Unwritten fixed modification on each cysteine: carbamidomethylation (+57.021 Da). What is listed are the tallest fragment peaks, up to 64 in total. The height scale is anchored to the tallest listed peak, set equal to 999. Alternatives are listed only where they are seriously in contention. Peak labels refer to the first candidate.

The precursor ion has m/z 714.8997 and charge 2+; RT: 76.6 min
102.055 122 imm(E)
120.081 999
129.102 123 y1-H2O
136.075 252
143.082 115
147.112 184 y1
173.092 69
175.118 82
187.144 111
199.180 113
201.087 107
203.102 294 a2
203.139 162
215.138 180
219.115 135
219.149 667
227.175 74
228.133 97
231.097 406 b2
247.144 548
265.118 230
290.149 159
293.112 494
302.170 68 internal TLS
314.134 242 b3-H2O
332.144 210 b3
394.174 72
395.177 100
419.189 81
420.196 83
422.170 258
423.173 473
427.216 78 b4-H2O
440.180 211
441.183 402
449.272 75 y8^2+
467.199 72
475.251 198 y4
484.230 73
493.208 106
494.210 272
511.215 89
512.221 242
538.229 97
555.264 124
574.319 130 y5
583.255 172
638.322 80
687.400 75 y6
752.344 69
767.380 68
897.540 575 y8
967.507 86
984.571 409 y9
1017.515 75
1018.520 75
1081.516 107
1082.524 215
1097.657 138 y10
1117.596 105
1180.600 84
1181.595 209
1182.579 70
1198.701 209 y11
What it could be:
  TETLSPLLVAEQK 0.99
Modifications: none
Molecular formula: C63H109N15O22
Calculated mass: 1427.7872 Da
Precursor error: -1.6 ppm
Explained intensity: 29%
Backbone bonds with an ion: 8 of 12
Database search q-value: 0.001
Cleavage: one end was not made by the enzyme
Residues the ladder does not order: T1-E2, P6-L7, A10-Q12

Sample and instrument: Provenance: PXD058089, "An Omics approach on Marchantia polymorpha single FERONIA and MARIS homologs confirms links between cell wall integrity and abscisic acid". This one is from Marchantia polymorpha. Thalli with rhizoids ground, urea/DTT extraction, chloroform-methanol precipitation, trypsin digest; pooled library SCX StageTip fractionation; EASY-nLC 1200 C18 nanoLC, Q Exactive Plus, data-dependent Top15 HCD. Sample conditions: run type: fraction series; material: thallus with rhizoids; pooled conditions: Tak-1, Tak-2, Mpfer-1, Mpmri-1; extract: strong cation exchange fractionation; fraction: SCX fraction 5. Enzymatic digestion was performed using trypsin. These are HCD spectra acquired on Q Exactive Plus.